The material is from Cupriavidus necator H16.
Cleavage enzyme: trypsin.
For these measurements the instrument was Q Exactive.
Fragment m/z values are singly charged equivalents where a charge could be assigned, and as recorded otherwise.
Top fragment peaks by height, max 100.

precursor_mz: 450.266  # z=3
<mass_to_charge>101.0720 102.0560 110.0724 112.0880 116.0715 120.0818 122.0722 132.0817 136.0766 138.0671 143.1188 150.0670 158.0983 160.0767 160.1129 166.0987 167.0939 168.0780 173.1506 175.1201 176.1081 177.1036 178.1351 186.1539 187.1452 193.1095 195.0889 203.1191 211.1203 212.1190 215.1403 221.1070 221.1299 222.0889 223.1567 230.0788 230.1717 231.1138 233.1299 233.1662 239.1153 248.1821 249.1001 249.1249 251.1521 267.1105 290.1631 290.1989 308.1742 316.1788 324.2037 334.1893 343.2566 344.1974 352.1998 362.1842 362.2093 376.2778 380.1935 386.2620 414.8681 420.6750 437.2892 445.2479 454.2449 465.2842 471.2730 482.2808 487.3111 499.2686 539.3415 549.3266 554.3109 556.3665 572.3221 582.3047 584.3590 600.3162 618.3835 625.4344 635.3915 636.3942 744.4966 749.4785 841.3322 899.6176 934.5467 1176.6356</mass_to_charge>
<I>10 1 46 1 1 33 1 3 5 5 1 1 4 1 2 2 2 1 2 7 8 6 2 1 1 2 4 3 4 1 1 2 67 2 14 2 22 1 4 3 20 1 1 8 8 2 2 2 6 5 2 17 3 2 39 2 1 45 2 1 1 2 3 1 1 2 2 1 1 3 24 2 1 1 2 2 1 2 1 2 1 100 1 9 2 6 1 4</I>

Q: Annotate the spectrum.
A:
y1: 376.2778
y2: 539.3415
y3: 636.3942
y4: 749.4785
b2: 249.1249
b3: 362.2093
b5: 600.3162
y3-H2O: 618.3835
b2-H2O: 231.1138
b3-H2O: 344.1974
b4-H2O: 445.2479
b5-H2O: 582.3047
a2: 221.1299
a5: 572.3221
internal IT-CO: 187.1452
internal TH-CO: 211.1203
internal IT: 215.1403
internal HI-CO: 223.1567
internal TH: 239.1153
internal HI: 251.1521
internal ITH-H2O: 334.1893
internal ITH: 352.1998
internal ITHI: 465.2842
internal FITH: 499.2686
imm H: 110.0724
imm F: 120.0818
imm Y: 136.0766
intact tag: 230.1717

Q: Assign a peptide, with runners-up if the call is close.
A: TFITHIPYK[+229.1629] [0.99]

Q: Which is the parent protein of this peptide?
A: Probable extra-cytoplasmic solute receptor (H16_A2980, Q0K7G5), residues 191 to 199.